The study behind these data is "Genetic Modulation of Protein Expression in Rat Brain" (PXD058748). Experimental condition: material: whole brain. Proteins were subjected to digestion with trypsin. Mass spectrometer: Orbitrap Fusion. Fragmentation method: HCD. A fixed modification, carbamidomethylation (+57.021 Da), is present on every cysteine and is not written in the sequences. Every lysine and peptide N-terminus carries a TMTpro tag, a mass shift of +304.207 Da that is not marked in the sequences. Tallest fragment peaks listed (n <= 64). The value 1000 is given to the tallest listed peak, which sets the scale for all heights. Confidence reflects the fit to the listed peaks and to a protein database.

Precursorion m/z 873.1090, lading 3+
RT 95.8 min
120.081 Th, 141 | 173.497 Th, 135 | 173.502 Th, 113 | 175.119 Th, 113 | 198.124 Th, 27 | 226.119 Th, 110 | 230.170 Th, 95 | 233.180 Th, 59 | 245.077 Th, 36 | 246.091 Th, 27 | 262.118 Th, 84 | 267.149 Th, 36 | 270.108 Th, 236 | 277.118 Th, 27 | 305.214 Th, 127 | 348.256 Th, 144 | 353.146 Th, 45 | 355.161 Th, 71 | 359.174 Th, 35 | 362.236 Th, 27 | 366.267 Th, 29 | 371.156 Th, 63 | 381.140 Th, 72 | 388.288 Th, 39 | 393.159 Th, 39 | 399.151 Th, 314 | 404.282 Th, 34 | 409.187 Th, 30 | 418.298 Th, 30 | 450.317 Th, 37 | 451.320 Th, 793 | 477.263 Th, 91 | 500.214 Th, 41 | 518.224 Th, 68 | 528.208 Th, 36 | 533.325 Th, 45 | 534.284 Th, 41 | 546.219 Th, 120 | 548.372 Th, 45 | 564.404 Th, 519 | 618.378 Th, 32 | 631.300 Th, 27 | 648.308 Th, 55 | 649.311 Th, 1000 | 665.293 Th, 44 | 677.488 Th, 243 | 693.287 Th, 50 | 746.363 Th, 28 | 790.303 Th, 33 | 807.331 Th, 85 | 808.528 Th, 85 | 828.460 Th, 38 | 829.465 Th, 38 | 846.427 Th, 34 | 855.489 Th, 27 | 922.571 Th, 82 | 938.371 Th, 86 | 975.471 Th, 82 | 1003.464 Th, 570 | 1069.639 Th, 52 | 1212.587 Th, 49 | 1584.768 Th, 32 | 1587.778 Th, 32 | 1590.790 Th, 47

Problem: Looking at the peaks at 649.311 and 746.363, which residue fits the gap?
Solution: It works out to 97.052, which fits proline (P) (residue mass 97.053).

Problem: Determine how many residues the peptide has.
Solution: The peptide is 18 residues long.

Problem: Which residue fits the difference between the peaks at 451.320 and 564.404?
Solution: Gap of 113.084 observed, consistent with residue mass 113.084 for leucine or isoleucine (L/I).

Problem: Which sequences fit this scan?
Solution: GDGDPQEPGDEFFNMLIK [almost certain]

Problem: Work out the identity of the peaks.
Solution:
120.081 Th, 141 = F immonium | 173.497 Th, 135 = unknown | 173.502 Th, 113 = unknown | 175.119 Th, 113 = unknown | 198.124 Th, 27 = int PQ-28 | 226.119 Th, 110 = int PQ | 230.170 Th, 95 = unknown | 233.180 Th, 59 = unknown | 245.077 Th, 36 = int DE | 246.091 Th, 27 = int NM | 262.118 Th, 84 = int FN | 267.149 Th, 36 = unknown | 270.108 Th, 236 = int GDP | 277.118 Th, 27 = int EF | 305.214 Th, 127 = intact tag | 348.256 Th, 144 = unknown | 353.146 Th, 45 = unknown | 355.161 Th, 71 = int PQE | 359.174 Th, 35 = int NML | 362.236 Th, 27 = b1 | 366.267 Th, 29 = unknown | 371.156 Th, 63 = unknown | 381.140 Th, 72 = unknown | 388.288 Th, 39 = unknown | 393.159 Th, 39 = int FNM | 399.151 Th, 314 = int EPGD | 404.282 Th, 34 = unknown | 409.187 Th, 30 = int FFN | 418.298 Th, 30 = unknown | 450.317 Th, 37 = unknown | 451.320 Th, 793 = y1 | 477.263 Th, 91 = b2 | 500.214 Th, 41 = unknown | 518.224 Th, 68 = unknown | 528.208 Th, 36 = unknown | 533.325 Th, 45 = unknown | 534.284 Th, 41 = b3 | 546.219 Th, 120 = int PGDEF | 548.372 Th, 45 = unknown | 564.404 Th, 519 = y2 | 618.378 Th, 32 = unknown | 631.300 Th, 27 = b4-18 | 648.308 Th, 55 = unknown | 649.311 Th, 1000 = b4 | 665.293 Th, 44 = unknown | 677.488 Th, 243 = y3 | 693.287 Th, 50 = int PGDEFF | 746.363 Th, 28 = b5 | 790.303 Th, 33 = unknown | 807.331 Th, 85 = unknown | 808.528 Th, 85 = y4 | 828.460 Th, 38 = unknown | 829.465 Th, 38 = unknown | 846.427 Th, 34 = unknown | 855.489 Th, 27 = unknown | 922.571 Th, 82 = y5 | 938.371 Th, 86 = unknown | 975.471 Th, 82 = a7 | 1003.464 Th, 570 = b7 | 1069.639 Th, 52 = y6 | 1212.587 Th, 49 = unknown | 1584.768 Th, 32 = unknown | 1587.778 Th, 32 = unknown | 1590.790 Th, 47 = unknown

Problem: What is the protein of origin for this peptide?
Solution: G-protein-signaling modulator 1 (Gpsm1, Q9R080), residues 586 to 603.